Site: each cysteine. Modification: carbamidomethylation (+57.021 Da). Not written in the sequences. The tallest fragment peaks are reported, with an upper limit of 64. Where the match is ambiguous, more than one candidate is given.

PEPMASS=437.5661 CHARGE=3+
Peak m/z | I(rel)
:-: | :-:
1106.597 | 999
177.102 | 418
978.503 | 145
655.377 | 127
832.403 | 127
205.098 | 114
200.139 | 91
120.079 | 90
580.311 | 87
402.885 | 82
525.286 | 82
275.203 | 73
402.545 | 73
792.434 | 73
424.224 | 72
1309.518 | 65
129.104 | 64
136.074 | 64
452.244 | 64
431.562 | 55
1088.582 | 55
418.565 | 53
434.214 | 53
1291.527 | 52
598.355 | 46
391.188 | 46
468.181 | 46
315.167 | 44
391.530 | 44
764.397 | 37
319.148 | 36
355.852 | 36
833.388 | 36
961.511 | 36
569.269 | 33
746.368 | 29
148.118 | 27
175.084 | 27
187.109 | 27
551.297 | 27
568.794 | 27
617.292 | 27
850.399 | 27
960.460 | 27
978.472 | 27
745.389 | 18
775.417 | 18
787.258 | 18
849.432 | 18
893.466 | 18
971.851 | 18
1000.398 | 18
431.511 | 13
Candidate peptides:
* GFGGVTHGPPEKK - very high
PTMs: none
Formula: C59H91N17O17
Source protein: Very long-chain specific acyl-CoA dehydrogenase, mitochondrial (ACADVL, A0A0B8RTA8)
Location: 284-296
Order taken from the database: G1-F2, G4-V5, P9-E11
Peak identities:
1106.597  y11
177.102  a2
655.377  y6
205.098  b2
120.079  immonium F
525.286  y10^2
275.203  y2
792.434  y7
431.562  parent-H2O^3
1088.582  y11-H2O
598.355  y5
315.167  GGVT internal
775.417  y7-NH3
893.466  y8

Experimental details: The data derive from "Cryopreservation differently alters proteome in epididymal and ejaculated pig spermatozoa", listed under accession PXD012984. The sample comes from Sus scrofa domesticus. Digest: trypsin. MS used: TripleTOF 5600.